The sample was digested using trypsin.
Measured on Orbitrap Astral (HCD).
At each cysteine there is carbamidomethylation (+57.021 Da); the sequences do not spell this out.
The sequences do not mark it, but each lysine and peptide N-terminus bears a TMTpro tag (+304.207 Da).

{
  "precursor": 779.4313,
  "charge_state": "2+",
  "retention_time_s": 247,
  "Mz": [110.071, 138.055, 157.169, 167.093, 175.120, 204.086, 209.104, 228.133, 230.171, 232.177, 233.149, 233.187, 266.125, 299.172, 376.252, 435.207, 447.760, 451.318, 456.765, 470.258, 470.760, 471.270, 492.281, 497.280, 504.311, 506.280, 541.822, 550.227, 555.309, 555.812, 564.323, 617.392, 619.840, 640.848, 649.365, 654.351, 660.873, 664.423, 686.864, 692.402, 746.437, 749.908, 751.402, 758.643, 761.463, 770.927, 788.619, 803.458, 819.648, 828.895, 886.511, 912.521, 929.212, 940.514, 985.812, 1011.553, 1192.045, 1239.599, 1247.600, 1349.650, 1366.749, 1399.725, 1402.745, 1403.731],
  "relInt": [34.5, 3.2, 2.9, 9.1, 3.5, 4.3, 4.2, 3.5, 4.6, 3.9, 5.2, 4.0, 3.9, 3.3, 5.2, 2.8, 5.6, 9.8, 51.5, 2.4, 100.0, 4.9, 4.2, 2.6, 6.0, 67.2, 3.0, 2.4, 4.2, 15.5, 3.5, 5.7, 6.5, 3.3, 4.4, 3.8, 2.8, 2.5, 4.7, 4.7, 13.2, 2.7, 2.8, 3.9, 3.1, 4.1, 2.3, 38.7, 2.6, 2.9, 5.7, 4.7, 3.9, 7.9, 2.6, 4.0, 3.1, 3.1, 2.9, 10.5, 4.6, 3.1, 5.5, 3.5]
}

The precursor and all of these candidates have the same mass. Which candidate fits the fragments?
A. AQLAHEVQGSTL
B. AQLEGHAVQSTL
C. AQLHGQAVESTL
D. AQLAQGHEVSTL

B - AQLEGHAVQSTL. Series b and y, matched ions: 5 for A, 12 for B, 5 for C and 5 for D.

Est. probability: 0.99
What each peak is: immonium H 110.071; int. HA 209.104; int. VQ 228.133; y2 233.149; int. GHA 266.125; int. AVQ 299.172; b1 376.252; b6^2 470.760; b7-18^2 497.280; b2 504.311; b7^2 506.280; b8^2 555.812; b3 617.392; b9^2 619.840; b10-18^2 654.351; b4 746.437; p-17^2 770.927; b5 803.458; a6 912.521; b6 940.514; b7 1011.553